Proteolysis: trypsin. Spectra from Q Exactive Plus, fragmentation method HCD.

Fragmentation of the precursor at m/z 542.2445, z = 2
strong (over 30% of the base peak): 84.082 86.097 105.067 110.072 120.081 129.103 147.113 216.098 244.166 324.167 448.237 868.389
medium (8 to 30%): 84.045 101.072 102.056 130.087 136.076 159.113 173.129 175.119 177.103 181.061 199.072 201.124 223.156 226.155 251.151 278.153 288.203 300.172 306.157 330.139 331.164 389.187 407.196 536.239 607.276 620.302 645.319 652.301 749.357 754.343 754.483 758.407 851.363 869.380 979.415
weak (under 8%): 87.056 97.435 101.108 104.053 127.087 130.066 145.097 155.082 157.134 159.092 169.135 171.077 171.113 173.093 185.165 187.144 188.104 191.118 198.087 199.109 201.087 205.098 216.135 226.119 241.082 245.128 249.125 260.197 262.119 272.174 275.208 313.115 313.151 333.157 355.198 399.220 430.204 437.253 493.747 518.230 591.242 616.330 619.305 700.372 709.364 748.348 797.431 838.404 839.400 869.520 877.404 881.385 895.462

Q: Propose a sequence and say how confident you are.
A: SQNFAEEMK (99%)

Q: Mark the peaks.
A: 84.045 is imm E-H2O, 84.082 is imm K-NH3, 87.056 is imm N, 101.072 is imm Q, 101.108 is imm K, 102.056 is imm E, 104.053 is imm M, 120.081 is imm F, 129.103 is y1-H2O, 130.087 is y1-NH3, 147.113 is y1, 188.104 is a2, 198.087 is b2-H2O, 199.072 is b2-NH3, 216.098 is b2, 278.153 is y2, 313.115 is b3-NH3, 330.139 is b3, 333.157 is int NFA, 389.187 is y3-H2O, 407.196 is y3, 518.230 is y4-H2O, 536.239 is y4, 607.276 is y5, 754.343 is y6, 851.363 is y7-NH3, 868.389 is y7, 979.415 is y8-NH3